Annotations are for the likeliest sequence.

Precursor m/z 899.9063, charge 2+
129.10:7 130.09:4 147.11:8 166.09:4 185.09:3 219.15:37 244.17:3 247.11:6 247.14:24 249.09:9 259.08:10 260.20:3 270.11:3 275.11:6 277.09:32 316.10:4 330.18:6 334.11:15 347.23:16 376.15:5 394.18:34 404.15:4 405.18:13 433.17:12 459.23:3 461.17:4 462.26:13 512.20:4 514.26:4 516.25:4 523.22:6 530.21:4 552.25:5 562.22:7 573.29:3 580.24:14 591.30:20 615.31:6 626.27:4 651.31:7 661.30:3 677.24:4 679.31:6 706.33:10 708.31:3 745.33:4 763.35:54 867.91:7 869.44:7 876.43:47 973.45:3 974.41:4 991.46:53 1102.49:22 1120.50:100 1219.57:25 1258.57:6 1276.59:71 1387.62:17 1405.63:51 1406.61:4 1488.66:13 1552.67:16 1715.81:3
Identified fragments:
129.10: y1-H2O
130.09: y1-NH3
147.11: y1
219.15: a2
247.11: VM[Oxidation] internal
247.14: b2
249.09: M[Oxidation]E-CO internal
259.08: M[Oxidation]E-H2O internal
260.20: y2
277.09: M[Oxidation]E internal
316.10: M[Oxidation]EG-H2O internal
330.18: b3-CH4SO
334.11: M[Oxidation]EG internal
347.23: y3
376.15: VM[Oxidation]E internal
394.18: b3
433.17: VM[Oxidation]EG internal
459.23: b4-CH4SO
462.26: y4
516.25: b5-CH4SO
523.22: b4
552.25: a5
573.29: y5-H2O
580.24: b5
591.30: y5
615.31: b6-CH4SO
651.31: a6
661.30: b6-H2O
679.31: b6
706.33: y6
745.33: y7-H2O
763.35: y7
867.91: parent-CH4SO 2+
876.43: y8
973.45: y9-H2O
991.46: y9
1102.49: y10-H2O
1120.50: y10
1219.57: y11
1258.57: y12-H2O
1276.59: y12
1387.62: y13-H2O
1405.63: y13
1488.66: y14-CH4SO
1552.67: y14
Match: FVM[Oxidation]EGVEDLGDEDSLK
Confidence: very high
Mods: oxidation on M3
Error: +0.1 ppm
Share of listed intensity explained: 90%
Bonds covered: 14 of 15
Protein match: LYC1 C-terminal domain-containing protein (SMACR_03064, A0A8S8ZV68)
Location: 338-353
Species: Sordaria macrospora
Residues whose order the peaks leave open: F1-V2

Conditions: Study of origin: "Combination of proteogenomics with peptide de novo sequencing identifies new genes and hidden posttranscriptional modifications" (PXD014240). This one is from Sordaria macrospora. Conditions of this sample: strain: R19027 (wild type); genotype: wild type; genome: PRJNA391581; material: mycelium; time: 7 days; medium: BMM liquid medium; method: trypsin digestion, pH 8. Protease for the digest: trypsin.